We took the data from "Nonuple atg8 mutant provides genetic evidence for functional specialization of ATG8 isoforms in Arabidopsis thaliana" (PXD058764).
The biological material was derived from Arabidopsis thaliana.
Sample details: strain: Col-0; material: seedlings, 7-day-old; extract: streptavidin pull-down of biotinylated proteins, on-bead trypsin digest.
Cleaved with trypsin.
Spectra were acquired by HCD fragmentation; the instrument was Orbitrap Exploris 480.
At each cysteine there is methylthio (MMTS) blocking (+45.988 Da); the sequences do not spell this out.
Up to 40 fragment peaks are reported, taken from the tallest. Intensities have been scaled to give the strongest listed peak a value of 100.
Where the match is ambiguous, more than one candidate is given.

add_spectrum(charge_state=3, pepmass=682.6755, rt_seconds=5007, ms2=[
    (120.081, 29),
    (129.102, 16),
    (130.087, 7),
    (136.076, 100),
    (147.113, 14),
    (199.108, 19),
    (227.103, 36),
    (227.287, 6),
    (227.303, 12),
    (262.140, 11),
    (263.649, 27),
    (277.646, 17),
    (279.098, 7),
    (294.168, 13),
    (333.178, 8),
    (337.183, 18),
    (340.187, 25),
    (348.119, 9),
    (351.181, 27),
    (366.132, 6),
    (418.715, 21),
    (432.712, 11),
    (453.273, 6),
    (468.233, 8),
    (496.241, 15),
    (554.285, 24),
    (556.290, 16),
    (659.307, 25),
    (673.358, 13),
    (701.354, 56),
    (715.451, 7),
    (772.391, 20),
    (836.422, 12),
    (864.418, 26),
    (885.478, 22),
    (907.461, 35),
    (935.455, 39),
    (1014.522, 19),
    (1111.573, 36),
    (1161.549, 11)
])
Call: RHPYFYAPELLYYAN[+0.9840]K
Conf.: very strong, 99%
Error: -0.0 ppm | Explained intensity: 86% | Measured neutral mass: 2045.005 Da
Peak assignments:
* 136.076 = imm. Y
* 701.354 = b5+
* 935.455 = b7+
* 1111.573 = y9+
* 227.103 = internal PE
* 907.461 = a7+
* 120.081 = imm. F
* 351.181 = b5++
* 864.418 = b6+
* 340.187 = internal PEL
* 659.307 = y5+
* 554.285 = b4+
* 885.478 = y7+
* 772.391 = y6+
* 1014.522 = y8+
* 199.108 = internal PE-CO
* 277.646 = b4++
* 556.290 = y9++
* 129.102 = y1-H2O+
* 496.241 = y4+
* 147.113 = y1+
* 673.358 = a5+
* 294.168 = b2+
* 836.422 = a6+
* 432.712 = b6++
* 262.140 = y2+
* 1161.549 = b9+
* 333.178 = y3+
* 468.233 = b7++
* 130.087 = y1-NH3+
* 453.273 = internal PELL